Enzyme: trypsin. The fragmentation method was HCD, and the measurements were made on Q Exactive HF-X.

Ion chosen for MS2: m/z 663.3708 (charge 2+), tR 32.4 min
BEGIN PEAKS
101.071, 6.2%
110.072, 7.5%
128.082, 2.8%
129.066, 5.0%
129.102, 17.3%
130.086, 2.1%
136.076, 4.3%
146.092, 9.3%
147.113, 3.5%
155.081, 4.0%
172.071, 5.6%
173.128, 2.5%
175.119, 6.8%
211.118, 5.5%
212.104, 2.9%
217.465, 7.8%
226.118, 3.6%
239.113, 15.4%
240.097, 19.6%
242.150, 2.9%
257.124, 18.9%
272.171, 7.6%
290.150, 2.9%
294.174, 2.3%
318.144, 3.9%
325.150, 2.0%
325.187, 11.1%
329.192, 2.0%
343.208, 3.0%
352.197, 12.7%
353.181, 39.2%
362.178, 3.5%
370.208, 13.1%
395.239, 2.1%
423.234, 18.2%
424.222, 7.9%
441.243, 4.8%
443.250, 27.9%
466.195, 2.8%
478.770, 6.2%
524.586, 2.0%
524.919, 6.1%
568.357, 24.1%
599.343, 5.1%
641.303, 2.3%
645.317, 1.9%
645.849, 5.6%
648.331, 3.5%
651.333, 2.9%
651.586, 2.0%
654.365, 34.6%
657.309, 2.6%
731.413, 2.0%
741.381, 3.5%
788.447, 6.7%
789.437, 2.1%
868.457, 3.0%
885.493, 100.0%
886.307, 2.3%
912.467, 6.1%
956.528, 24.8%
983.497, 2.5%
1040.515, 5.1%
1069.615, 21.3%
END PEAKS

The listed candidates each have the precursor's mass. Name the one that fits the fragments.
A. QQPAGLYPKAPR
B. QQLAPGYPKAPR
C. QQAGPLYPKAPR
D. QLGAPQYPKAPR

QQLAPGYPKAPR, labeled B.

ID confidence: 99%
Annotated peaks: 175.119 -> y1 +R; 272.171 -> y2 +P; 343.208 -> y3 +A; 568.357 -> y5 +PK; 731.413 -> y6 +Y; 788.447 -> y7 +G; 885.493 -> y8 +P; 443.250 -> y8 2+; 956.528 -> y9 +A; 478.770 -> y9 2+; 1069.615 -> y10 +L; 599.343 -> y11 2+ +Q; 257.124 -> b2 +QQ; 370.208 -> b3 +L; 441.243 -> b4 +A; 868.457 -> y8-NH3; 239.113 -> b2-H2O; 240.097 -> b2-NH3; 352.197 -> b3-H2O; 353.181 -> b3-NH3; 423.234 -> b4-H2O; 424.222 -> b4-NH3; 101.071 -> a1; 654.365 -> precursor-H2O 2+; 155.081 -> internal-PG; 226.118 -> internal-APG; 242.150 -> internal-QL; 318.144 -> internal-PGY; 136.076 -> immonium Y
Probable co-eluting peptide: GNLGAGNGNLQGPR [z=2] - 172.071 -> b2; 329.192 -> y3; 641.303 -> b8; 912.467 -> y9; 983.497 -> y10; 1040.515 -> y11